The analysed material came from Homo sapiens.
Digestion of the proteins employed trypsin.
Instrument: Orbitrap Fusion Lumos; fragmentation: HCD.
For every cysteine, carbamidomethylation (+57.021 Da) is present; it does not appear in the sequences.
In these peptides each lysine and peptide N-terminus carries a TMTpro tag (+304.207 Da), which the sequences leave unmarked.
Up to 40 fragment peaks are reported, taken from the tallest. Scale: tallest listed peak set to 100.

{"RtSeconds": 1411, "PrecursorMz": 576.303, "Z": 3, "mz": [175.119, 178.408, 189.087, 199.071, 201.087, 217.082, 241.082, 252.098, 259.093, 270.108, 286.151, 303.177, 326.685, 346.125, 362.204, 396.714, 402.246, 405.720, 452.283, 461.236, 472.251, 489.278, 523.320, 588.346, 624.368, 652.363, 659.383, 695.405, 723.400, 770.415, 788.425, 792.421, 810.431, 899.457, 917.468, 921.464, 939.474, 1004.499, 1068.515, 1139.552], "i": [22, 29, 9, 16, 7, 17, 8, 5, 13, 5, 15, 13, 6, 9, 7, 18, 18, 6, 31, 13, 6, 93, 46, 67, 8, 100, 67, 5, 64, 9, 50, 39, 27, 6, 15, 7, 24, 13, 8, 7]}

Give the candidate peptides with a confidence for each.
#1 FAEASEEAVSVQR (firm, 99%)

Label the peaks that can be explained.
175.12 [y1 +R], 303.18 [y2 +Q], 402.25 [y3 +V], 489.28 [y4 +S], 588.35 [y5 +V], 659.38 [y6 +A], 788.43 [y7 +E], 917.47 [y8 +E], 1004.50 [y9 +S], 452.28 [b1 +F], 523.32 [b2 +A], 652.36 [b3 +E], 723.40 [b4 +A], 810.43 [b5 +S], 939.47 [b6 +E], 1068.52 [b7 +E], 1139.55 [b8 +A], 286.15 [y2-NH3], 472.25 [y4-NH3], 770.42 [y7-H2O], 899.46 [y8-H2O], 792.42 [b5-H2O], 921.46 [b6-H2O], 624.37 [a3], 695.41 [a4], 189.09 [internal-SE-CO], 199.07 [internal-SE-H2O], 201.09 [internal-AE], 217.08 [internal-SE], 241.08 [internal-EE-H2O], 259.09 [internal-EE], 346.13 [internal-SEE]

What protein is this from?
CAP-Gly domain-containing linker protein 1 (CLIP1, P30622), residues 860 to 872.

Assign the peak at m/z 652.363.
Identity of m/z 652.363: b3 - the first 3 residues (FAE), charge 1+.

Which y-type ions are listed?
y1, y2, y3, y4, y5, y6, y7, y8 and y9.

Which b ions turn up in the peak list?
b1, b2, b3, b4, b5, b6, b7 and b8.